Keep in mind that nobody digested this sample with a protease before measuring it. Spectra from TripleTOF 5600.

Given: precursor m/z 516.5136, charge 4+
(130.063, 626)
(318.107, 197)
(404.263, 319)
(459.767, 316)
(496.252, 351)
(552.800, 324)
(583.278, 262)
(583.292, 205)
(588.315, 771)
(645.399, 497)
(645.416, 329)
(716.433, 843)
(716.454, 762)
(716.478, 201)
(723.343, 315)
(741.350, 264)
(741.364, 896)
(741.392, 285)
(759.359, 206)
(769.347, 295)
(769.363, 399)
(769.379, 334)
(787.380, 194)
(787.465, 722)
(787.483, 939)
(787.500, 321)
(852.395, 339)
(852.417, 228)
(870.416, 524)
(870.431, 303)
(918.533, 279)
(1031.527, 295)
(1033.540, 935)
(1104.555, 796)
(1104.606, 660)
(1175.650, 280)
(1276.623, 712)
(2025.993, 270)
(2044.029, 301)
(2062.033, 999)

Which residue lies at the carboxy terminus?
Residue: arginine (R).

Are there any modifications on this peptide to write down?
No modification to report.

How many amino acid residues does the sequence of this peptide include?
The peptide has 18 residues.

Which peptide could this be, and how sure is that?
EDLRSWTAADMAAQITKR
How sure: 0.99

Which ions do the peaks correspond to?
y7 (787.483) | y9 (1033.540) | y6 (716.433) | y11^2+ (588.315) | y12 (1276.623) | y10 (1104.606) | b7-H2O (870.416) | y5 (645.399) | b6-H2O (769.363) | b4-H2O (496.252) | y10^2+ (552.800) | y3 (404.263) | y8^2+ (459.767) | y13-NH3^2+ (723.343) | y11 (1175.650) | y8 (918.533) | b5-H2O (583.278) | b6 (787.380)

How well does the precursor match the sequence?
The calculated m/z equals 516.5139; accordingly, the error equals -0.6 ppm.